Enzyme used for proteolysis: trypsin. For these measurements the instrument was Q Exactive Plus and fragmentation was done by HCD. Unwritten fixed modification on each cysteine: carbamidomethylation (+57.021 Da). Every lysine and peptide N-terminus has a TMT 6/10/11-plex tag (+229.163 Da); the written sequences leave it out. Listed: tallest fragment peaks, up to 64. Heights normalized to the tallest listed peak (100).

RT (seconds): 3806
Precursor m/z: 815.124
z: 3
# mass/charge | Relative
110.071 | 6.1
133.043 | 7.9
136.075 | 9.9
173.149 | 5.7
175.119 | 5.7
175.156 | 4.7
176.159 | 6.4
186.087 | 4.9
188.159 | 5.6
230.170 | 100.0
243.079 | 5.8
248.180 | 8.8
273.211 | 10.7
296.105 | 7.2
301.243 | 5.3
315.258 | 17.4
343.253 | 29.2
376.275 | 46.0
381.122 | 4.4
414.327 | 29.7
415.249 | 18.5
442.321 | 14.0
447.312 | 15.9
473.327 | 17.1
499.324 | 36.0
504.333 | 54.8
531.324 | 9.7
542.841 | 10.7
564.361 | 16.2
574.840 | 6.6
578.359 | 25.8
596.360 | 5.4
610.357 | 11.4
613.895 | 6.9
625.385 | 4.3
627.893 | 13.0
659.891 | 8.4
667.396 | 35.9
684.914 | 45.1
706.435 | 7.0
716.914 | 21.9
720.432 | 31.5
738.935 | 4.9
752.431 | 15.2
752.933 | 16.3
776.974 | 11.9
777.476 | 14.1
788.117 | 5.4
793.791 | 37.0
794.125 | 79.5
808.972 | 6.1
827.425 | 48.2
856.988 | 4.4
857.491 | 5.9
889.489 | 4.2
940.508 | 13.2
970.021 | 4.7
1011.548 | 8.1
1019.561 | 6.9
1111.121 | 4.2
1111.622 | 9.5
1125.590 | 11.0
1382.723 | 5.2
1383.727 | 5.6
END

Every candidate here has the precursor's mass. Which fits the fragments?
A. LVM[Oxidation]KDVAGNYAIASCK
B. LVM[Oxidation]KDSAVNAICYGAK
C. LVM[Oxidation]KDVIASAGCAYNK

Choice B, LVM[Oxidation]KDSAVNAICYGAK. Matched b and y ions stand at 5 for A, 18 for B and 5 for C.

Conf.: secure
Annotated peaks: imm. C(cam) (133.04), imm. Y (136.08), tag ion (230.17), a1 (315.26), b1 (343.25), y1 (376.28), internal-CYG (381.12), a2 (414.33), b2 (442.32), y2 (447.31), y3 (504.33), b5^2 (531.32), b6^2 (574.84), b7^2 (610.36), b8^2 (659.89), y4 (667.40), b9^2 (716.91), b10^2 (752.43), b10^2 M+1 (752.93), precursor-CH4SO^3 (793.79), precursor-CH4SO^3 M+1 (794.13), b11^2 (808.97), y5 (827.43), y6 (940.51), y7 (1011.55), y8 (1125.59), y11 (1382.72), y11 M+1 (1383.73)